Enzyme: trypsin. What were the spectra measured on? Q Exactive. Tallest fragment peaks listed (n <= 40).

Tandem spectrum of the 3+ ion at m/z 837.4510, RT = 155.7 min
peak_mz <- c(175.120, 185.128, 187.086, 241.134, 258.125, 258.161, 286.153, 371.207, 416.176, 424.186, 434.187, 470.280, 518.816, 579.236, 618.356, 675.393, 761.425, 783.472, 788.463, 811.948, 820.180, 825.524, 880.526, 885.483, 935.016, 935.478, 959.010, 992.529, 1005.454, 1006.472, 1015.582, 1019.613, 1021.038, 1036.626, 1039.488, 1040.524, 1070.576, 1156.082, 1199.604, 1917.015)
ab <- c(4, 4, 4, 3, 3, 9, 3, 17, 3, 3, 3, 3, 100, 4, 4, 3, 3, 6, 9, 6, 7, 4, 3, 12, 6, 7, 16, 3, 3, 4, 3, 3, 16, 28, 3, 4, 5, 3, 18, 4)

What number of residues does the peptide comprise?
It has 23 residues.

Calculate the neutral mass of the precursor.
That works out to 2509.331 Da: (m/z − 1.00728) × 3.

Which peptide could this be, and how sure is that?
{"LAWVGDVFTATPTDPRPLTSPLR": "99%"}

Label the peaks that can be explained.
175.120 is y1, 185.128 is b2, 258.125 is AW internal, 258.161 is WV-CO internal, 286.153 is WV internal, 371.207 is b3, 470.280 is b4, 518.816 is y9²⁺, 761.425 is y14²⁺, 783.472 is y7, 811.948 is y15²⁺, 885.483 is y16²⁺, 935.016 is y17²⁺, 992.529 is y18²⁺, 1021.038 is y19²⁺, 1036.626 is y9, 1070.576 is y20²⁺

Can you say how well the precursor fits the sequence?
Error -0.7 ppm vs. calculated m/z 837.4516.

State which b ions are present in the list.
b2, b3 and b4.